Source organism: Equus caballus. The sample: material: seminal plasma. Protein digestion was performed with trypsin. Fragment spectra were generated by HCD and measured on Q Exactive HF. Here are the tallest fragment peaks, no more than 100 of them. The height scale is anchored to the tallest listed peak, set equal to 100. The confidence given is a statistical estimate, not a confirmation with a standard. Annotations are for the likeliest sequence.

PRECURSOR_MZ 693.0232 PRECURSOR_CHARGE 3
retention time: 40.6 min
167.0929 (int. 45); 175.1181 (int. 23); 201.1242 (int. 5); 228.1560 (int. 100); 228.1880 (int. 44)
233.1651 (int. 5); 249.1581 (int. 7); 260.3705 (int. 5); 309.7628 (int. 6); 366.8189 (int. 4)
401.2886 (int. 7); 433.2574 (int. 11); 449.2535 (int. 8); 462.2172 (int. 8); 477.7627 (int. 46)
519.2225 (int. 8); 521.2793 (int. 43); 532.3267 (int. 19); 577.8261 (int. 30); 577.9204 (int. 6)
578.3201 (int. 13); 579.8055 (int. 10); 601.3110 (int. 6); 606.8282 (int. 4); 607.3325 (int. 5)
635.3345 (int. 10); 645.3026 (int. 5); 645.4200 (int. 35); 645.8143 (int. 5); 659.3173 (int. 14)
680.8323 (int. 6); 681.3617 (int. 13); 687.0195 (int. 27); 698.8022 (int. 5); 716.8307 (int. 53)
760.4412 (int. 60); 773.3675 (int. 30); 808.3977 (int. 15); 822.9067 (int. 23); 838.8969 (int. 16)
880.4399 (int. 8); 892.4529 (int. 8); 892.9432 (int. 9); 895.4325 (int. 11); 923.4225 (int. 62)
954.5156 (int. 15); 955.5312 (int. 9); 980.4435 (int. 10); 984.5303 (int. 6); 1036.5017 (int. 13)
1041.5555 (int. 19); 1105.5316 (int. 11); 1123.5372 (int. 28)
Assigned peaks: b7 923.4225; y6 760.4412; b11 2+ 716.8307; y7 2+ 477.7627; y8 2+ 521.2793; y5 645.4200; y9 2+ 577.8261; b12 2+ 773.3675; b9 1123.5372; parent-H2O 3+ 687.0195; y13 2+ 822.9067; y1 175.1181; y4 532.3267; y8 1041.5555; b13 2+ 838.8969; b6 808.3977; y7 954.5156; b10 2+ 659.3173; b8 1036.5017; b9-H2O 1105.5316; b14 2+ 895.4325; b3 433.2574; y10 2+ 635.3345; b7 2+ 462.2172; y14-NH3 2+ 892.4529; a2 249.1581; y3 401.2886; int(IS) 201.1242
Best hit: YLRPYDDISH[Carbamidomethyl]DLMLLR (0.90)
Modifications: carbamidomethylation on H10
Molecular formula: C93H145N25O27S
Matched intensity: 65%
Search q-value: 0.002
Source protein: Kallikrein-1E2 (KLK1E2, Q6H321)
Organism: Equus caballus
Measured neutral mass: 2076.048 Da